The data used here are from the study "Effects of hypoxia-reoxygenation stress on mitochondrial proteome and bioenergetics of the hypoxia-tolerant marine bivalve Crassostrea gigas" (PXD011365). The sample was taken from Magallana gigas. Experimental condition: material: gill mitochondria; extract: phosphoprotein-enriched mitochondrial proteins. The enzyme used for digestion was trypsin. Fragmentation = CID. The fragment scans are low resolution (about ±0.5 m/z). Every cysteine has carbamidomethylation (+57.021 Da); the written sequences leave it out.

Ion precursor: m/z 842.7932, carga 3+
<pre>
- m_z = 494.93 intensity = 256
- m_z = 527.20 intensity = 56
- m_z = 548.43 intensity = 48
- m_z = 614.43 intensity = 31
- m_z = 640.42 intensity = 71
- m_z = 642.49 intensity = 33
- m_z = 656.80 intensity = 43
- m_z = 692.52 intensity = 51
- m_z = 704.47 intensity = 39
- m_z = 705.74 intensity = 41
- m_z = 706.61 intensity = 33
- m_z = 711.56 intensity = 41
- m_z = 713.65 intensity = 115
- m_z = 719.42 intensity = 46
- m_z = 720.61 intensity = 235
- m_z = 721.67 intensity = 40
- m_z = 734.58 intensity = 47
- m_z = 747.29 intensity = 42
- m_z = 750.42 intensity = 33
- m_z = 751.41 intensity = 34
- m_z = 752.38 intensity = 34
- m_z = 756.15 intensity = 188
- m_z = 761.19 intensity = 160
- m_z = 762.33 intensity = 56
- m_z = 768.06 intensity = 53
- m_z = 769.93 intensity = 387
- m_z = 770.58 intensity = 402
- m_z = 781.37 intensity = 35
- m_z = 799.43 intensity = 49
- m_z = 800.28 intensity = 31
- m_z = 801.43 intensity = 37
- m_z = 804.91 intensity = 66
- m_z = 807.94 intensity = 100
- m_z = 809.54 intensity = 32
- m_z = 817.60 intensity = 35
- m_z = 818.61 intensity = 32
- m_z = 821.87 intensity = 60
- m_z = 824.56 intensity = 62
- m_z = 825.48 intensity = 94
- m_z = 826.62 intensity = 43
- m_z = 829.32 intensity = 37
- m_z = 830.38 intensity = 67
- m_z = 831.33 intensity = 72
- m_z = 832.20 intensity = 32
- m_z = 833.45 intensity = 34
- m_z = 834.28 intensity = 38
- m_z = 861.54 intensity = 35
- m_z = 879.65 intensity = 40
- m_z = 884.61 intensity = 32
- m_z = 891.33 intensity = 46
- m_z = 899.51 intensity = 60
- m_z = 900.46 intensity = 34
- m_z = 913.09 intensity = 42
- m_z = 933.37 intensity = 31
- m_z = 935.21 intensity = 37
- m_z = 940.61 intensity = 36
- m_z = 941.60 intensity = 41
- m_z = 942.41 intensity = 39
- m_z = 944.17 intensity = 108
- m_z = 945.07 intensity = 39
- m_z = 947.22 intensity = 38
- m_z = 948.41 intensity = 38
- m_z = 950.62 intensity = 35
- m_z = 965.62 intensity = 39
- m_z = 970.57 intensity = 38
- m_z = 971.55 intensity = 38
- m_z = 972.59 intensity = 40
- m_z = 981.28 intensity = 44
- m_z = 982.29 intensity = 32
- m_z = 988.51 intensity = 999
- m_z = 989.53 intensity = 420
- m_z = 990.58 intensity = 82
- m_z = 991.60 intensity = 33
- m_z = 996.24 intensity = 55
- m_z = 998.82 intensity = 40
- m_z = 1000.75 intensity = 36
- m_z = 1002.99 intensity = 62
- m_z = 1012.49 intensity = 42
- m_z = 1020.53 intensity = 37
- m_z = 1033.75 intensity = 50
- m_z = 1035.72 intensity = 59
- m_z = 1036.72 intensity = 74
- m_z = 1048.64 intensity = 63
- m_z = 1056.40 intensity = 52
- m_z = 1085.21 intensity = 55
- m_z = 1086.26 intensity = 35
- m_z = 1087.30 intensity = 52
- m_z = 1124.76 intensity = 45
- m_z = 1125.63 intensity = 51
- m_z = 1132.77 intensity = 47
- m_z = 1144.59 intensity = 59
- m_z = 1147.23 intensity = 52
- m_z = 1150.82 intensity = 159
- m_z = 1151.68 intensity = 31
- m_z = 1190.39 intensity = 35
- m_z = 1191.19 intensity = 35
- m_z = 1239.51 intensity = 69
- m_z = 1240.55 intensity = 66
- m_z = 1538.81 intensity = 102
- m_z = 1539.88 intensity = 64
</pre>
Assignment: LLGATAIEDKLQEGVPETISNLSK
Reliability: very high
Modified residues: none
Molecular formula: C110H188N28O39
Theoretical neutral mass: 2525.3588 Da
Precursor mass error: -0.4 ppm
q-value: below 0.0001
Neutral mass: 2525.358 Da
Order taken from the database: G3-I7, E8-D9, Q12-E13, P16-K24
Annotated peaks: 988.51 = y9; 494.93 = y9^2+; 1144.59 = y11; 944.17 = y17^2+; 1150.82 = y22^2+; 640.42 = b7; 884.61 = b9; 1012.49 = b10; 1125.63 = b11; 720.61 = b14^2+; 1538.81 = b15; 769.93 = b15^2+; 761.19 = b15-18^2+; 989.53 = y9 isotope; 1539.88 = b15 isotope